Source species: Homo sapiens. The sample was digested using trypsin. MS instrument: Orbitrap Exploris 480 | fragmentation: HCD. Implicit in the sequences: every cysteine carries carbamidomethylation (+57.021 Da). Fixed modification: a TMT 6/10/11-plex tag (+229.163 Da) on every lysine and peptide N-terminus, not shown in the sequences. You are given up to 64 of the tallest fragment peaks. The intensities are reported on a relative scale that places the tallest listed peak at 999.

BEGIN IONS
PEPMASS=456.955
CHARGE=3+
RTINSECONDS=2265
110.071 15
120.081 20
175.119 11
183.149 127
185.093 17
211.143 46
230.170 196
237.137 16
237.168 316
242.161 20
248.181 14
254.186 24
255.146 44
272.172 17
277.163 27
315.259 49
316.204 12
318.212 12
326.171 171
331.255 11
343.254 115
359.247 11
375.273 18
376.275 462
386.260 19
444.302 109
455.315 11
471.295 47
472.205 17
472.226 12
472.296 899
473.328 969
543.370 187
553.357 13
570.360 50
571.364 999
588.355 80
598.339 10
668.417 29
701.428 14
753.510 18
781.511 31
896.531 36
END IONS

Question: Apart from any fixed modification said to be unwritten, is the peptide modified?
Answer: No.

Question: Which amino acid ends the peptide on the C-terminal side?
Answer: Lysine, symbol K.

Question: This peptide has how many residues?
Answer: It contains 8 residues.

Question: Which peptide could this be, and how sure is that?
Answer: LEVPLDPK 0.99

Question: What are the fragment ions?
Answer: 183.149 (int. PL-CO) | 211.143 (int. PL) | 230.170 (whole tag) | 237.168 (y2^2) | 315.259 (a1) | 326.171 (int. EVP) | 343.254 (b1) | 359.247 (y1-NH3) | 376.275 (y1) | 444.302 (a2) | 455.315 (y2-H2O) | 472.296 (b2) | 473.328 (y2) | 543.370 (a3) | 553.357 (b3-H2O) | 571.364 (b3) | 588.355 (y3) | 668.417 (b4) | 896.531 (b6)

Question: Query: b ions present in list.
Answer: b1, b2, b3, b4 and b6.

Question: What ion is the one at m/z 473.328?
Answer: The peak at m/z 473.328 is assigned to y2, which represents the last 2 residues (PK), charge 1+.

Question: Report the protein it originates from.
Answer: Neuronal cell adhesion molecule (NRCAM, Q92823), residues 30 to 37.

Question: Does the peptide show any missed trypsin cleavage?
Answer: The peptide contains none.